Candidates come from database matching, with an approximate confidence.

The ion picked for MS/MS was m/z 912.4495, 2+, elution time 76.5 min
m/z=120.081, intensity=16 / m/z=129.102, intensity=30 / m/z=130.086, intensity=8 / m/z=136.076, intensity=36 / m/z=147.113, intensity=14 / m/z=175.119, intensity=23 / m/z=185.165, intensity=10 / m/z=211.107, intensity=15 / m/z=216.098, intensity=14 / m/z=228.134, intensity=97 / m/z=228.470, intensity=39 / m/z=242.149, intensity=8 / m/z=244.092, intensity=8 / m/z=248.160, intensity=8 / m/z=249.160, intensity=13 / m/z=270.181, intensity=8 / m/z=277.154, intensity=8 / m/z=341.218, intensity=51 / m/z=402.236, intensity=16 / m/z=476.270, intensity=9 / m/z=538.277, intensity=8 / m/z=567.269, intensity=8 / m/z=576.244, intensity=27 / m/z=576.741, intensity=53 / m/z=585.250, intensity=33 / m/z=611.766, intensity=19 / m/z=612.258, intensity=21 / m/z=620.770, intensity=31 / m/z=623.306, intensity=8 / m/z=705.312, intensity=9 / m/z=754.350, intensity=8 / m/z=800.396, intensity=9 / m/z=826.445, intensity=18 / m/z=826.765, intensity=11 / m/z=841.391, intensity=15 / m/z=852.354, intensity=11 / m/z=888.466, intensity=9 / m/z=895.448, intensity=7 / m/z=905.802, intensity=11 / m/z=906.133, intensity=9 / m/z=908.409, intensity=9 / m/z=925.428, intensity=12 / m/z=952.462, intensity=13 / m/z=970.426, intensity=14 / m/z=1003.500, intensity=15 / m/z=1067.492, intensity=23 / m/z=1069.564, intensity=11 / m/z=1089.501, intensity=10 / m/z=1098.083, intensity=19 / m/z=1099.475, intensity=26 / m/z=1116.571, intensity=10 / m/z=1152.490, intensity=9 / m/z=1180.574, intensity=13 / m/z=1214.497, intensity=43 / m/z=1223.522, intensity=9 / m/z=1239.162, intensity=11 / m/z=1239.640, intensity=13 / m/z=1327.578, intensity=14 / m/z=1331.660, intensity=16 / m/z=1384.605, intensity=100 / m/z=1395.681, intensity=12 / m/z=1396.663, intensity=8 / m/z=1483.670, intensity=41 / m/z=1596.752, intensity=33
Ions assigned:
m/z 175.119: y(1) +R
m/z 538.277: y(4) +FIC
m/z 754.350: y(6) +SE
m/z 841.391: y(7) +S
m/z 970.426: y(8) +E
m/z 1099.475: y(9) +E
m/z 1214.497: y(10) +D
m/z 1327.578: y(11) +L
m/z 1384.605: y(12) +G
m/z 1483.670: y(13) +V
m/z 1596.752: y(14) +L
m/z 228.134: b(2) +VQ
m/z 341.218: b(3) +L
m/z 211.107: b(2)-17
m/z 242.149: QL internal
m/z 270.181: LVG internal
m/z 120.081: imm(F)
First choice: VQLVGLDEESSEFICR - 99%
Molecular formula: C78H126N20O28S; Backbone bonds with an ion: 11 of 15; Precursor neutral mass: 1822.884 Da; Order taken from the database: V1-Q2, S11-E12, F13-C15
Probably co-isolated: QYSHHSSVQDAVSQLDSELM[+15.9949]DITK [z=3] - y(1) 147.113, y(2) 248.160, y(4) 476.270, y(5) 623.306, y(8) 952.462, y(9) 1067.492, y(10) 1180.574

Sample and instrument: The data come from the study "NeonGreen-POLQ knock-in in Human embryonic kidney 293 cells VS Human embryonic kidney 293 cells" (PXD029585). The origin of the sample is Homo sapiens. Sample conditions: strain: HEK-293T; material: nuclear extract; extract: mNeonGreen-Trap immunoprecipitation. Digestion enzyme: trypsin. Acquisition details: instrument Orbitrap Exploris 480, fragmentation HCD.